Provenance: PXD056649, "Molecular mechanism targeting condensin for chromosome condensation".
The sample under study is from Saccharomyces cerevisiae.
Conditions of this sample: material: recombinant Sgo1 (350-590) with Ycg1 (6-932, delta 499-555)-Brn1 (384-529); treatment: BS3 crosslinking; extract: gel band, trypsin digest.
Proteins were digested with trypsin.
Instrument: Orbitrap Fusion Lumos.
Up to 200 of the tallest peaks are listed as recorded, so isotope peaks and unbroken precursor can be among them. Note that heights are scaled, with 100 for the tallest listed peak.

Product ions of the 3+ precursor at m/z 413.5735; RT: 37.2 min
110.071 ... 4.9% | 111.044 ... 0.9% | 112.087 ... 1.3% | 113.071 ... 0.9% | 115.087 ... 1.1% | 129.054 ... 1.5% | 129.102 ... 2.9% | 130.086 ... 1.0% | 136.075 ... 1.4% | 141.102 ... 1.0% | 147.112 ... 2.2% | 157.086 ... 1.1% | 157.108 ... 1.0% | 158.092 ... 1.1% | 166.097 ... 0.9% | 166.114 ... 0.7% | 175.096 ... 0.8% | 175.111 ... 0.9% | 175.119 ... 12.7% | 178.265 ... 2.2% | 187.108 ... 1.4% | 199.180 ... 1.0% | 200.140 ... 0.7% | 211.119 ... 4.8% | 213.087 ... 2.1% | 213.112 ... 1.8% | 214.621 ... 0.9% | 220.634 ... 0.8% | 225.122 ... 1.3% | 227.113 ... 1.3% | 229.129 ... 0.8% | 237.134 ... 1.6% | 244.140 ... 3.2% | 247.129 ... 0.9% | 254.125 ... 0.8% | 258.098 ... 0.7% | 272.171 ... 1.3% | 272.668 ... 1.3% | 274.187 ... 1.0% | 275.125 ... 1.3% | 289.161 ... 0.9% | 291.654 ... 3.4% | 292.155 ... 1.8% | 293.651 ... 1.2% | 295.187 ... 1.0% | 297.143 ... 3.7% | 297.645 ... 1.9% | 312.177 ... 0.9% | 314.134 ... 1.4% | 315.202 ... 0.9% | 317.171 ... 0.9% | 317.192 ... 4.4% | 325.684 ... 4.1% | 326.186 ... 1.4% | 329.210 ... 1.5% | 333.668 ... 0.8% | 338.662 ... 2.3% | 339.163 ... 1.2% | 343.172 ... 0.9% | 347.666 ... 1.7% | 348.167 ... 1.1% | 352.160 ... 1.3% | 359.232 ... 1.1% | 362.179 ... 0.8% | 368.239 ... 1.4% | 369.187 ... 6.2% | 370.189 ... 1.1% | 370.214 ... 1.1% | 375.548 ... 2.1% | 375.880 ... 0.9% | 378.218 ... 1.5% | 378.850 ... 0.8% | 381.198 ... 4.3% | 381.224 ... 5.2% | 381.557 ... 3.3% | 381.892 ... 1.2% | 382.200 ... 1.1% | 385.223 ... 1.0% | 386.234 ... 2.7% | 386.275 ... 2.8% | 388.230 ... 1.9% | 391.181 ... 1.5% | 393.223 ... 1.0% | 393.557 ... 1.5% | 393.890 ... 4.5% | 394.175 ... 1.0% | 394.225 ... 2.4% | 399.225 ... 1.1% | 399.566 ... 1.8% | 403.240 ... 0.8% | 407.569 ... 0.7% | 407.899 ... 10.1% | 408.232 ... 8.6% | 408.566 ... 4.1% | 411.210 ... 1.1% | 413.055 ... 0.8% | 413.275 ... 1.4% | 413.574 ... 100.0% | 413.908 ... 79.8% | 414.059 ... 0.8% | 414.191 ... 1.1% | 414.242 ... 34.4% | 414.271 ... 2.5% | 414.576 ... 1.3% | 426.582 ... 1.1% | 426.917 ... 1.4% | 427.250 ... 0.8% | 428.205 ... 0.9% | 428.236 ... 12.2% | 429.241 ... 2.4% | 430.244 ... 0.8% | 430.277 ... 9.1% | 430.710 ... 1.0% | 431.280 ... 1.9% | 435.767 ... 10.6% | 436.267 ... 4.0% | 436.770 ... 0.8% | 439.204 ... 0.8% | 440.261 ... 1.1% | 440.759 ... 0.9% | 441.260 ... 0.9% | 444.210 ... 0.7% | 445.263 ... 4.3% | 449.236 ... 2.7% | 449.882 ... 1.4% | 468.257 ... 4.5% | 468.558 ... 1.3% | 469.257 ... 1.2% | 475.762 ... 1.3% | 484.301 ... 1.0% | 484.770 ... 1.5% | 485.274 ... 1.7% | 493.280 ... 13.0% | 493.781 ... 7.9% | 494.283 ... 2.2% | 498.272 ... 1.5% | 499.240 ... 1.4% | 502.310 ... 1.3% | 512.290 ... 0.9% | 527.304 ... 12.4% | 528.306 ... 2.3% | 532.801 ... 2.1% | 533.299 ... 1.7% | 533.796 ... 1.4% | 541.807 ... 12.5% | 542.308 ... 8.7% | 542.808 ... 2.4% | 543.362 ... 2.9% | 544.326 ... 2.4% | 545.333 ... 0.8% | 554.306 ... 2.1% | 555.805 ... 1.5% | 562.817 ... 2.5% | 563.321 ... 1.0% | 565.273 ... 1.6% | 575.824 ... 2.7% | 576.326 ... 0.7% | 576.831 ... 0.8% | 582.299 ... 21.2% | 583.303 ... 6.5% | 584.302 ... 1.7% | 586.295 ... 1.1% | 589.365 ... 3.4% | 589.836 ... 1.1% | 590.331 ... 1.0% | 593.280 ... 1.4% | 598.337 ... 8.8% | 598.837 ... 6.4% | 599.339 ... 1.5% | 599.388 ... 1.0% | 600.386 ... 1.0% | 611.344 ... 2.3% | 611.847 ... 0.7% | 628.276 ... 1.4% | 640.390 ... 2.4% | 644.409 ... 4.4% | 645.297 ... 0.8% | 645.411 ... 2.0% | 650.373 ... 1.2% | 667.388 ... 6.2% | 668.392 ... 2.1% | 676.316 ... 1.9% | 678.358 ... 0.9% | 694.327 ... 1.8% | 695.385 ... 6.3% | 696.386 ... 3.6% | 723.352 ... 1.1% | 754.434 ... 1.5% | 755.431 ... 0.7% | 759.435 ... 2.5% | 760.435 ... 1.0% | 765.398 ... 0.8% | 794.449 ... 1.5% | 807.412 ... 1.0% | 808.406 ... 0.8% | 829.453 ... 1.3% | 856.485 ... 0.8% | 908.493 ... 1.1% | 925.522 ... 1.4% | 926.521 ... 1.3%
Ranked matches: {"(+26)-ARDVNIVNRR": "moderate"}
Neutral mass: 1237.699 Da
Peak annotations: Imm-R-NH3 (112.087) | y1-H2O (157.108) | y1-NH3 (158.092) | y2^2+ (166.114) | y1 (175.119) | y3-NH3^2+ (214.621) | b2-NH3 (237.134) | y4^2+ (272.668) | b5^2+ (291.654) | b5^2+ isotope (292.155) | y5^2+ (329.210) | b3-NH3 (352.160) | b3 (369.187) | b3 isotope (370.189) | y9^3+ (381.224) | y9^3+ isotope (381.557) | y9^3+ 2nd isotope (381.892) | y6^2+ (386.234) | p-H2O^3+ (407.569) | p-NH3^3+ (407.899) | p-NH3^3+ isotope (408.232) | p-NH3^3+ 2nd isotope (408.566) | p^3+ (413.574) | p^3+ isotope (413.908) | p^3+ 2nd isotope (414.242) | p^3+ 3rd isotope (414.576) | y3-H2O (427.250) | y3-NH3 (428.236) | y3-NH3 isotope (429.241) | y3-NH3 2nd isotope (430.244) | y7^2+ (435.767) | y7^2+ isotope (436.267) | y7^2+ 2nd isotope (436.770) | a4 (440.261) | y3 (445.263) | b4 (468.257) | b4 isotope (469.257) | y8-NH3^2+ (484.770) | y8-NH3^2+ isotope (485.274) | y8^2+ (493.280) | y8^2+ isotope (493.781) | y8^2+ 2nd isotope (494.283) | y4-NH3 (527.304) | y4-NH3 isotope (528.306) | b9^2+ (532.801) | b9^2+ isotope (533.299) | b9^2+ 2nd isotope (533.796) | y4 (544.326) | y4 isotope (545.333) | a5 (554.306) | y9-NH3^2+ (562.817) | y9-NH3^2+ isotope (563.321) | b5-NH3 (565.273) | b5 (582.299) | b5 isotope (583.303) | b5 2nd isotope (584.302) | y5-NH3 (640.390) | a6 (667.388) | a6 isotope (668.392) | b6-NH3 (678.358) | b6 (695.385) | b6 isotope (696.386) | y6-NH3 (754.434) | y6-NH3 isotope (755.431) | b7 (794.449) | b8 (908.493)